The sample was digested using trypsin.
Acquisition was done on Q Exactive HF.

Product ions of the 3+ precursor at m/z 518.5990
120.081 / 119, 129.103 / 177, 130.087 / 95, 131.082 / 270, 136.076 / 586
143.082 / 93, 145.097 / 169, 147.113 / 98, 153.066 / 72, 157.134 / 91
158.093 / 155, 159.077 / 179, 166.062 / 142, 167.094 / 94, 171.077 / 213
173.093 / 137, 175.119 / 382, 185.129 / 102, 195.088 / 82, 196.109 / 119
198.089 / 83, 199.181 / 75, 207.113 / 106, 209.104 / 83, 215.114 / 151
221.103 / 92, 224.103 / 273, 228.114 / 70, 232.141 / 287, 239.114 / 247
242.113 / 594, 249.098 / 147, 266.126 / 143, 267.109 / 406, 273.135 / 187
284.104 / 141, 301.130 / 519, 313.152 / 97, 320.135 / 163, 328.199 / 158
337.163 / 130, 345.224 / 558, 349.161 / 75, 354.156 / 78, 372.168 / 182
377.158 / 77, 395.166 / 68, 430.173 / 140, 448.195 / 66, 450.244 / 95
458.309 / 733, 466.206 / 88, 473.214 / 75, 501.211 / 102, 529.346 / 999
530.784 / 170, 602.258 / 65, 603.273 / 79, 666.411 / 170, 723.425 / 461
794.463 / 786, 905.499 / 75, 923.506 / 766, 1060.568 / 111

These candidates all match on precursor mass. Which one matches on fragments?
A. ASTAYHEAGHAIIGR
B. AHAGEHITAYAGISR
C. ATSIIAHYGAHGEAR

A

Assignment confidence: very high
Assignments: 131.082 (a2), 136.076 (imm. Y), 145.097 (TA-CO internal), 157.134 (AI-CO internal), 158.093 (y1-NH3), 159.077 (b2), 167.094 (GH-CO internal), 173.093 (TA internal), 175.119 (y1), 185.129 (AI internal), 195.088 (GH internal), 209.104 (HA internal), 215.114 (y2-NH3), 232.141 (y2), 239.114 (HE-CO internal), 242.113 (b3-H2O), 249.098 (HE-H2O internal), 266.126 (AGH internal), 267.109 (HE internal), 273.135 (YH-CO internal), 301.130 (YH internal), 313.152 (b4-H2O), 328.199 (y3-NH3), 337.163 (AGHA internal), 345.224 (y3), 372.168 (AYH internal), 395.166 (HEAG internal), 430.173 (YHE internal), 458.309 (y4), 473.214 (TAYH internal), 501.211 (AYHE internal), 529.346 (y5), 530.784 (y10²⁺), 666.411 (y6), 723.425 (y7), 794.463 (y8), 905.499 (y9-H2O), 923.506 (y9), 1060.568 (y10)